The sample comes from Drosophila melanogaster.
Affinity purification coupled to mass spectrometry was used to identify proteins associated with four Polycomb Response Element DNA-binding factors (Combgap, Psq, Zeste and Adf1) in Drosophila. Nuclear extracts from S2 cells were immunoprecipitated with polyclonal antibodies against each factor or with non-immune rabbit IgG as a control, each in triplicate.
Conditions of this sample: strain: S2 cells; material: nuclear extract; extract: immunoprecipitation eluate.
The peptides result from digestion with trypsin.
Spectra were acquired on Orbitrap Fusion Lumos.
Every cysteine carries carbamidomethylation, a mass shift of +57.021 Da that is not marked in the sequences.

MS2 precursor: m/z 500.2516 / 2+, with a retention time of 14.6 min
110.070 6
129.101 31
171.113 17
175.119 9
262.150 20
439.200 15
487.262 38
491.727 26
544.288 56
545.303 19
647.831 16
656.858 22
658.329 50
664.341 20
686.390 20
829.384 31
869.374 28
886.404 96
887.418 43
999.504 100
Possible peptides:
1. LGGNNGPQSR	0.99
PTMs: none; Elemental formula: C39H66N16O15; Monoisotopic mass: 998.4894 Da; Explained intensity: 54%; Bond coverage: 7 of 9; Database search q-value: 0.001; Source protein: Rasputin (rin, Q9NH72); Position in protein: 605-614; Order not fixed by the main ion series: G3-N4, P7-Q8
Annotated peaks: 886.404 -> y9, 544.288 -> y5, 658.329 -> y6, 487.262 -> y4, 829.384 -> y8, 869.374 -> y9-NH3, 262.150 -> y2, 171.113 -> b2, 439.200 -> b5-NH3, 175.119 -> y1